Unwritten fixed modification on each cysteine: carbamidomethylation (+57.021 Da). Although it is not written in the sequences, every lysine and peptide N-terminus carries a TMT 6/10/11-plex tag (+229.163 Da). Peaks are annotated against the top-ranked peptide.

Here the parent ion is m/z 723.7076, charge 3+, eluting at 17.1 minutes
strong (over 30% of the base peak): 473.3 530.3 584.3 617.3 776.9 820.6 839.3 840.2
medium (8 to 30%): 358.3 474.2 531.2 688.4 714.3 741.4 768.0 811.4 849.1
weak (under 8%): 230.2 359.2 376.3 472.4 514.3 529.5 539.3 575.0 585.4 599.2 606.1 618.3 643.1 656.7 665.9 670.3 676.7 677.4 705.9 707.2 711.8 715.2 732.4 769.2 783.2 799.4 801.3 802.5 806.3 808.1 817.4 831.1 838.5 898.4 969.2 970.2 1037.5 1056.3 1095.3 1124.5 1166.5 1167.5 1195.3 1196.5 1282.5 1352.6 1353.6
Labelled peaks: {"y(1) +K": 376.3, "y(2) +P": 473.3, "y(3) +G": 530.3, "y(4) +S": 617.3, "y(5) +A": 688.4, "y(6) +E": 817.4, "y(11) 2+": 665.9, "b(3) +QPE": 584.3, "b(6) +PSA": 839.3, "b(8) +PT": 1037.5, "b(9) +E": 1166.5, "b(11) +GE": 1352.6, "b(12) 2+ +E": 741.4, "b(13) 2+ +A": 776.9, "b(14) 2+ +S": 820.6, "y(4)-H2O": 599.2, "y(5)-H2O": 670.3, "y(6)-H2O": 799.4, "b(12)-H2O 2+": 732.4, "b(13)-H2O 2+": 768.0, "b(1) or y(1)-H2O": 358.3, "a(6) or b(14)-H2O 2+": 811.4, "b(15) 2+ or y(15)-H2O 2+": 849.1, "y(2) iso1": 474.2, "y(3) iso1": 531.2, "b(3) iso1": 585.4, "y(4) iso1": 618.3, "b(9) iso1": 1167.5, "b(11) iso1": 1353.6}
Rank 1: QPEPSAPTEGEEASGPK (firm, 99%)
Chemical formula: C87[13C]8H151N21[15N]2O34
Precursor error: +0.3 ppm
Bond coverage: 10 of 16
Order not shown by the fragments: Q1-E3, P4-A6, P7-T8, G10-E11

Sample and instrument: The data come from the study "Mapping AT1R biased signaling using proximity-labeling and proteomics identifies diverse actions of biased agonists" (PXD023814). Origin (species): Homo sapiens. Experimental condition: material: cells (streptavidin-enriched proximity-labeled proteins); genotype: doxycycline-inducible AT1R-APEX overexpression; extract: biotin-streptavidin enrichment; method: TMT multiplexed labeling, Orbitrap. Digestion: trypsin. The data were collected using CID fragmentation. Fragments were measured at unit resolution, so match them within 0.5 m/z.